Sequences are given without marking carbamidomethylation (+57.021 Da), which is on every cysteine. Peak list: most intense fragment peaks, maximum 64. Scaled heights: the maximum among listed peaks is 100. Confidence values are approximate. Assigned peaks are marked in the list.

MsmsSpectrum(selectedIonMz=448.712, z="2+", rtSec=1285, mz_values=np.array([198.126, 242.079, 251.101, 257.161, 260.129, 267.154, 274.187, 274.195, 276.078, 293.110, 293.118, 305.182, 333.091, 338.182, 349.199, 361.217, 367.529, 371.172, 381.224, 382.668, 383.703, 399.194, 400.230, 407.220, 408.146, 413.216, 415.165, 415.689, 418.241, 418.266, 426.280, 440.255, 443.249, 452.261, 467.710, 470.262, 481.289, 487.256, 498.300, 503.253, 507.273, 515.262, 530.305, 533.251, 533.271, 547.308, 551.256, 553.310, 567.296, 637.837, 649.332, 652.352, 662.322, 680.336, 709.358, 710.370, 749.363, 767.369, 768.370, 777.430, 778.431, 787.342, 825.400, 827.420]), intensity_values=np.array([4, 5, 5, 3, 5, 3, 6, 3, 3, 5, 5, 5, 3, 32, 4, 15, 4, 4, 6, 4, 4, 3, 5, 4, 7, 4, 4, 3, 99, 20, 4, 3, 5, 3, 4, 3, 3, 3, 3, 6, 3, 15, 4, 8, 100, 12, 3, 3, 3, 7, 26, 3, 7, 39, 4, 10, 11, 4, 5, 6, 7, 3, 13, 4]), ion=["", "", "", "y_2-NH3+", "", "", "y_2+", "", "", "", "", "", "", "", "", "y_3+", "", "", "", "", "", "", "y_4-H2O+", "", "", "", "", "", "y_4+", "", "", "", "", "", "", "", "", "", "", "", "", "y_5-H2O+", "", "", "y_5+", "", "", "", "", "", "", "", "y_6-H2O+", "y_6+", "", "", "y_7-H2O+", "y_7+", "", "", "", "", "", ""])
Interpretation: ESFDGSVR (prob. 0.99)
Mods: none | Intensity explained: 49% | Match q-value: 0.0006 | Organism: Homo sapiens | Precursor neutral mass: 895.409 Da | Residues the ladder does not order: V7-R8

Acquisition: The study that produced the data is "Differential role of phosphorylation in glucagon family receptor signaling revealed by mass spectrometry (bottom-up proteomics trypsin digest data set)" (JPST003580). Species of origin: Homo sapiens. Sample details: strain: FreeStyle 293-F; material: cells; treatment: glucagon (1-29); dose: 1 µM; time: 10 min. Protein digestion was performed with trypsin.